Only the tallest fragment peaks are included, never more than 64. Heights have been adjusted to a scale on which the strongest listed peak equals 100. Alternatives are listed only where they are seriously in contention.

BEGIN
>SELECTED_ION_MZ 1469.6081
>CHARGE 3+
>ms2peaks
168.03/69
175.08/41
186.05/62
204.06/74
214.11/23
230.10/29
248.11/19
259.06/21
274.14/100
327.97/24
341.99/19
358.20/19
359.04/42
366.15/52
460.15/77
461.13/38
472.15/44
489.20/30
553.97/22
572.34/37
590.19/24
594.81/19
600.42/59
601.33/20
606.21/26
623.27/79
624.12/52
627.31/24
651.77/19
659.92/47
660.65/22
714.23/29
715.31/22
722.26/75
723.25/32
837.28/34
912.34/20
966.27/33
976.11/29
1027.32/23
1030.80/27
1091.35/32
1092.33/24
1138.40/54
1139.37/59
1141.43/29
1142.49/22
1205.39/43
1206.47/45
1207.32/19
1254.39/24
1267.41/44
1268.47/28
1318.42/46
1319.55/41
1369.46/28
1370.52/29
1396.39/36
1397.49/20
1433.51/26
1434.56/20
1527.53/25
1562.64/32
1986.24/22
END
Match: [+229.1629]-EIQNM[+15.9949]DDNIDETYGVNVQFES[+79.9663]DEEEGDEDVYGEVR 75% or [+229.1629]-EIQNM[+15.9949]DDNIDET[+79.9663]YGVNVQFESDEEEGDEDVYGEVR 25%
The site of the modification is ambiguous.
Taxon: Homo sapiens
Peak identities for the first candidate: 175.08 [y1], 274.14 [y2], 359.04 [b1], 460.15 [y4], 472.15 [b2], 572.34 [a3], 606.21 [y5-17], 623.27 [y5], 714.23 [b4], 722.26 [y6], 723.25 [y6 iso1], 837.28 [y7], 966.27 [y8], 1091.35 [b7], 1092.33 [b7 iso1], 1138.40 [y10], 1205.39 [b8], 1267.41 [y11], 1268.47 [y11 iso1], 1318.42 [b9], 1319.55 [b9 iso1], 1396.39 [y12], 1397.49 [y12 iso1], 1433.51 [b10], 1434.56 [b10 iso1], 1562.64 [b11]

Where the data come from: Source organism: Homo sapiens. Sample details: material: liver biopsy; clinical group: chronic hepatitis C virus infection; treatment: before and after direct-acting antiviral therapy mixed in TMT plex. Acquisition instrument: Orbitrap Fusion. MS2 resolution: low (0.5 m/z tolerance).